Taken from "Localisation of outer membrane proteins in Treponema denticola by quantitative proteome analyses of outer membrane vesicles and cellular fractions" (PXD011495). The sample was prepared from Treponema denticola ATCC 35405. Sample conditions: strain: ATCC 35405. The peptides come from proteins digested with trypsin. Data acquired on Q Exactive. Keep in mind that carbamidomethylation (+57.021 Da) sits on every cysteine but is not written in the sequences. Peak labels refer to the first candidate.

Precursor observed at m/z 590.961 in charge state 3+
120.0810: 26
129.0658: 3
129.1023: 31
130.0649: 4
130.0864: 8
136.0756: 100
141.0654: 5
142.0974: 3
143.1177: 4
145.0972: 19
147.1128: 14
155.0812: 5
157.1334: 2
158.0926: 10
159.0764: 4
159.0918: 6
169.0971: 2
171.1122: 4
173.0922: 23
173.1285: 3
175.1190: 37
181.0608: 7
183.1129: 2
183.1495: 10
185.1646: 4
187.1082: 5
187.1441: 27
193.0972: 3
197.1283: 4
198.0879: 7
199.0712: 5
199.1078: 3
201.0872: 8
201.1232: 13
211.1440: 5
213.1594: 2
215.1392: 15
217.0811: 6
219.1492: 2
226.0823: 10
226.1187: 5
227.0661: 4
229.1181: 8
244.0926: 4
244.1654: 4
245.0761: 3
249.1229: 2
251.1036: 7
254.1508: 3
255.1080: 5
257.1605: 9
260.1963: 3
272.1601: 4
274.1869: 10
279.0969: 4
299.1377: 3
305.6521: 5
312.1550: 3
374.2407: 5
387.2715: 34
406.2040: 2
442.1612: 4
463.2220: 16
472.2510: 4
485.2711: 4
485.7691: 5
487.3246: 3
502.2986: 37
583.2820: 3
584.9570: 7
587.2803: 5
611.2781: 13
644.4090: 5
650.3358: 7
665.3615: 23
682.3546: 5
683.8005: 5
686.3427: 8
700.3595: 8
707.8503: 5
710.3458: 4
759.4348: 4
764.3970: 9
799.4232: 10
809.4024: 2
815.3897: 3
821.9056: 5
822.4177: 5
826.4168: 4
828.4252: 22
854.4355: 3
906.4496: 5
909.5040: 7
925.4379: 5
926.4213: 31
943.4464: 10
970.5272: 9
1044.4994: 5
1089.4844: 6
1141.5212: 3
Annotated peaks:
immonium Y: 136.0756
y1-NH3: 158.0926
VT-CO internal: 173.1285
y1: 175.1190
VT-H2O internal: 183.1129
IV-CO internal: 185.1646
TD-H2O internal: 199.0712
VT internal: 201.1232
IV internal: 213.1594
TD internal: 217.0811
b2-H2O: 226.0823
b2-NH3: 227.0661
DI internal: 229.1181
b2: 244.0926
DY-CO internal: 251.1036
y2-NH3: 257.1605
y2: 274.1869
DY internal: 279.0969
b5-H2O++: 305.6521
y3: 387.2715
b7-NH3++: 406.2040
DYY internal: 442.1612
b8-H2O++: 463.2220
DRVT internal: 472.2510
y4-NH3: 485.2711
y4: 502.2986
precursor-H2O+++: 584.9570
b5-NH3: 611.2781
y10++: 650.3358
y5: 665.3615
b11-H2O++: 683.8005
y11++: 707.8503
b6-NH3: 710.3458
y12++: 764.3970
y13++: 821.9056
b7: 828.4252
b8-H2O: 925.4379
b8-NH3: 926.4213
b8: 943.4464
y8: 1044.4994
b9-NH3: 1089.4844
ID: QDIDRVTDYYDIVR (0.99)
PTMs: none; Protein match: CRISPR-associated protein Cas2 (TDE_2047, Q73L19); Protein positions: 50-63; Neutral mass: 1769.861 Da
Apparently also in the isolation window: TAVSSFTLNIK (2+), giving y1 147.1128, b2 173.0922, y2 260.1963, b3 272.1601, y3 374.2407, y4 487.3246, y8 909.5040